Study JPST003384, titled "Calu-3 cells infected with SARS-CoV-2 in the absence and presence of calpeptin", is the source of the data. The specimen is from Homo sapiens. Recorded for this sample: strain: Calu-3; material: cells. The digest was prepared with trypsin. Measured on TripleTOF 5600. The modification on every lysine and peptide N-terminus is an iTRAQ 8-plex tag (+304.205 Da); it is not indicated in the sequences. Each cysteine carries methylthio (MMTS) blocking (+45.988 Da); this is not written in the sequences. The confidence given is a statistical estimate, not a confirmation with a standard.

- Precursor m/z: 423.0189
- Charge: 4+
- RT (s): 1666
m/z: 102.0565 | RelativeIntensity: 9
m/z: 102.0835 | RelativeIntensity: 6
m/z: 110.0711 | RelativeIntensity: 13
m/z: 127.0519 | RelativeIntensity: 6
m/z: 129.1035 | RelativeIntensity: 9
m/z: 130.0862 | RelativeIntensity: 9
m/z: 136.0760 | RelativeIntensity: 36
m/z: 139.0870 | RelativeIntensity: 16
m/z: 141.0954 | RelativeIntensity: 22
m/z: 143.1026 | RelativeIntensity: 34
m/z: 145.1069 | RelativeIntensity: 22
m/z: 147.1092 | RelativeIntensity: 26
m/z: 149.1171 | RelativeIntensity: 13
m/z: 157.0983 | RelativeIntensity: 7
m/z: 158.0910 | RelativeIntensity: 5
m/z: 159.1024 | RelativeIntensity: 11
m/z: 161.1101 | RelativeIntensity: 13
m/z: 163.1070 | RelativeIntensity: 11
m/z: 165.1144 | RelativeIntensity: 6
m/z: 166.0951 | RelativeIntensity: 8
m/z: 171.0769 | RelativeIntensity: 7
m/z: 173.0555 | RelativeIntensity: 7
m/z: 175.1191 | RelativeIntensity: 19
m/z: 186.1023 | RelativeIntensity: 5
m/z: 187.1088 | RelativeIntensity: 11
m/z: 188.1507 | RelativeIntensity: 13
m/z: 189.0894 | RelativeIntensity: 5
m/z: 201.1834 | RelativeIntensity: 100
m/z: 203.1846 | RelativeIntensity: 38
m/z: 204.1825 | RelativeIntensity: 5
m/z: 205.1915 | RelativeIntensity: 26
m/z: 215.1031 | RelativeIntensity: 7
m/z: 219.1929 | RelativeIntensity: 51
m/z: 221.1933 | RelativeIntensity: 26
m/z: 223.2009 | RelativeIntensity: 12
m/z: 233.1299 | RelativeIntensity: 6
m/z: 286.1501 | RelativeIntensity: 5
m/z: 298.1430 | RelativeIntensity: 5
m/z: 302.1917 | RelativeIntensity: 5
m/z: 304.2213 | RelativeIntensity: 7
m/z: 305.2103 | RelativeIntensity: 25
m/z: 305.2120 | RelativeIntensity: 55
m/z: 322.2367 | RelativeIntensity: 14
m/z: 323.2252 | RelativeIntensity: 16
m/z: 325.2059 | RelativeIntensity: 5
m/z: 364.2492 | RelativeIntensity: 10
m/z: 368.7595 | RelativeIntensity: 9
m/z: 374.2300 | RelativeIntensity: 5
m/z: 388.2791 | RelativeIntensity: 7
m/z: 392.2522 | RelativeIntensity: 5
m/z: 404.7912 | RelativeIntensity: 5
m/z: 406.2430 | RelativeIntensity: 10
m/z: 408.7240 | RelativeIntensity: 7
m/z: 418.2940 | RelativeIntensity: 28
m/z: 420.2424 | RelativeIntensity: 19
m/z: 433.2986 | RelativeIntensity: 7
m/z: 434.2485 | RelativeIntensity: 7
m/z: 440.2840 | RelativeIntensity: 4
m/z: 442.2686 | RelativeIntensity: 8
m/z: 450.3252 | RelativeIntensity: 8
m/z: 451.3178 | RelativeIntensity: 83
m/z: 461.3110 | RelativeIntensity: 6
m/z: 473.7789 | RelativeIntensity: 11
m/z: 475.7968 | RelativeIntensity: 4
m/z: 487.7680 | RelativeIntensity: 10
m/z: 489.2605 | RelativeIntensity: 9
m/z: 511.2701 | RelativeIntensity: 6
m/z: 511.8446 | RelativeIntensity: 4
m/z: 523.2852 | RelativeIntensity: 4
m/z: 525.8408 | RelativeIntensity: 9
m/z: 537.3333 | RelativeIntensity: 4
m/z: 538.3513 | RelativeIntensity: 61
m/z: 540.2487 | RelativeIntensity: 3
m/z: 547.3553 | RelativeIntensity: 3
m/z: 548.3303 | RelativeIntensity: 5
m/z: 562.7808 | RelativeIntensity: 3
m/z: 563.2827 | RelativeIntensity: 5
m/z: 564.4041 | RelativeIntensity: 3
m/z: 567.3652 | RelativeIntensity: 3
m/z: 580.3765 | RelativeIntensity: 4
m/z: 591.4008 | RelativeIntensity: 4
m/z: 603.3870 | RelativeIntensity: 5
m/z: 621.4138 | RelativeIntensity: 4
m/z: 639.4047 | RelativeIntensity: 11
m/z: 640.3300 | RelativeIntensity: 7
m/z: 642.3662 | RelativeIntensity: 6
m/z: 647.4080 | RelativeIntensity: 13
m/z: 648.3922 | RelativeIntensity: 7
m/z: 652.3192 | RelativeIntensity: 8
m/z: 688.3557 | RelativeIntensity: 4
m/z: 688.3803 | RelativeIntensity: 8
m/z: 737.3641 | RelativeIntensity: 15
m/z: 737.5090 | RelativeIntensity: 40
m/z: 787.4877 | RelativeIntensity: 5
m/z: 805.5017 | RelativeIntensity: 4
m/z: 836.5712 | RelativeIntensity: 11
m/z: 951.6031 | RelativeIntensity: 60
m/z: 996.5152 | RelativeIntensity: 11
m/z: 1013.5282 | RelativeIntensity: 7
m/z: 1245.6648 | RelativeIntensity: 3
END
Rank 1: KVDVTSK (very high, 98%)
Modifications: only the fixed ones; Formula: C54[13C]21H133N18[15N]3O21; Monoisotopic mass: 1688.0600 Da; Mass error: -8.0 ppm; Backbone bonds with an ion: 6 of 6; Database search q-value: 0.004; Species: Homo sapiens; Neutral mass: 1688.046 Da; Order taken from the database: none
Annotated peaks:
451.3178 y1
538.3513 y2
951.6031 b3
305.2120 cleaved tag
737.5090 b1
639.4047 y3
836.5712 b2
525.8408 b4++
567.3652 b5-H2O++